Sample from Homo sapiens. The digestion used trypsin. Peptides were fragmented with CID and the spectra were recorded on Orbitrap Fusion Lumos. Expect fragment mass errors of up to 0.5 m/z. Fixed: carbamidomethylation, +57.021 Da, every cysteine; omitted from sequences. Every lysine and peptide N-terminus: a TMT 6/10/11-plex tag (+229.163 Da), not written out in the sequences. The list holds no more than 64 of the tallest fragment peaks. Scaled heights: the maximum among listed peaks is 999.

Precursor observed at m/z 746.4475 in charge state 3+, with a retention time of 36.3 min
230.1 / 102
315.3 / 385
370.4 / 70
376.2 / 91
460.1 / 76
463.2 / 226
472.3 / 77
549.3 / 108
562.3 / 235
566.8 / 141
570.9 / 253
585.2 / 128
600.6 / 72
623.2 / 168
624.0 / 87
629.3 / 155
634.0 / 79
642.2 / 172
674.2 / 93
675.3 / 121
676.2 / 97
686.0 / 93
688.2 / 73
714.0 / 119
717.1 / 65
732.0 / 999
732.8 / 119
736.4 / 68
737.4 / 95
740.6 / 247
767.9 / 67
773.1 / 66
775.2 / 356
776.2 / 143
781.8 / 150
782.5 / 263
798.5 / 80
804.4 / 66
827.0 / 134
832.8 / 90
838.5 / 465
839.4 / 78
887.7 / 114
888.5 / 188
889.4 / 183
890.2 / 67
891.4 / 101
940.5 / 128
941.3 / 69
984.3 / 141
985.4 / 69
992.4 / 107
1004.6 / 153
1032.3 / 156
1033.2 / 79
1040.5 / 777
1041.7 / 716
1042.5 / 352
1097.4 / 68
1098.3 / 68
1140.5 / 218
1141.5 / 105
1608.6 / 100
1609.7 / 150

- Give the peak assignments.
  376.2 → y_1 +K
463.2 → y_2 +S
562.3 → y_3 +V
675.3 → y_4 +L
804.4 → y_5 +E
891.4 → y_6 +S
992.4 → y_7 +T
732.0 → y_9++ +KI
832.8 → y_11++ +SD
460.1 → b_2 +TE
775.2 → b_5 +ISD
566.8 → b_6++ +K
623.2 → b_7++ +I
674.2 → b_8++ +T
781.8 → b_10++ +SE
838.5 → b_11++ +L
888.5 → b_12++ +V
642.2 → b_4-H2O
773.1 → b_10-H2O++
740.6 → parent-H2O+++
776.2 → b_5 13C

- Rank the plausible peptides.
  TEISDKITSELVSK (almost certain)

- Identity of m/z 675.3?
  At m/z 675.3: y_4, corresponding to the last 4 residues (LVSK), charge 1+.

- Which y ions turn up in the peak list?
  y1, y2, y3, y4, y5, y6, y7, y9 and y11.

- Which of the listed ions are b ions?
  b2, b5, b6, b7, b8, b10, b11 and b12.

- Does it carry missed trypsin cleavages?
  Cleavage did not occur after K6; the total is 1.